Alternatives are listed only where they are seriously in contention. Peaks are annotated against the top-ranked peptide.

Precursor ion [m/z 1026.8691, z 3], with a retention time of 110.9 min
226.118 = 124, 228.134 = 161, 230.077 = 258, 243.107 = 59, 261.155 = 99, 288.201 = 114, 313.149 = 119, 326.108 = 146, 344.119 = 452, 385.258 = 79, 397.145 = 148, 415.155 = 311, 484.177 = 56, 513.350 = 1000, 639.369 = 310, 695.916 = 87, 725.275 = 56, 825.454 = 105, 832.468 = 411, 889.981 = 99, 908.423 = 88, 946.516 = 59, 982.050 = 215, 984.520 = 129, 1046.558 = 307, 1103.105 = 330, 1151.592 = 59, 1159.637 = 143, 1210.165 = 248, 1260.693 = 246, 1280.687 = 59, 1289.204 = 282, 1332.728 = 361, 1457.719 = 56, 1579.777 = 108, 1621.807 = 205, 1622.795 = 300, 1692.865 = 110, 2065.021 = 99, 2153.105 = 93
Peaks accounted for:
- y2 +LR, 288.201
- y3 +P, 385.258
- y4 +K, 513.350
- y11++, 639.369
- y12++ +L, 695.916
- y14++ +C(+57.02)I, 832.468
- y15++ +D, 889.981
- y16++ +L, 946.516
- y17++ +A, 982.050
- y18++ +E, 1046.558
- y19++ +L, 1103.105
- y20++ +L, 1159.637
- y21++ +T, 1210.165
- y22++ +T, 1260.693
- y23++ +G, 1289.204
- y24++ +S, 1332.728
- b2 +(+57.02)-DG, 230.077
- b3 +N, 344.119
- b4 +A, 415.155
- y23-NH3++, 1280.687
- b3-H2O, 326.108
- b4-H2O, 397.145
- b5-H2O, 484.177
- internal GNA, 243.107
Best match: (+57.02)-DGNASGTTLLEALDC(+57.02)ILPPTRPTDKPLR
Confidence: 75%
Neutral mass: 3077.585 Da

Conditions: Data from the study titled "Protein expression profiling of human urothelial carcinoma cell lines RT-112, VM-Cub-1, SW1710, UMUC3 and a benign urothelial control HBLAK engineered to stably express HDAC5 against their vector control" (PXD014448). Taxon: Homo sapiens. Conditions of this sample: strain: RT-112; material: cultured cells; genotype: HDAC5 overexpression (lentiviral); health: urothelial carcinoma; medium: DMEM GlutaMAX with 10% fetal calf serum. Enzymatic digestion was performed using trypsin. Instrument = Q Exactive; fragmentation = HCD.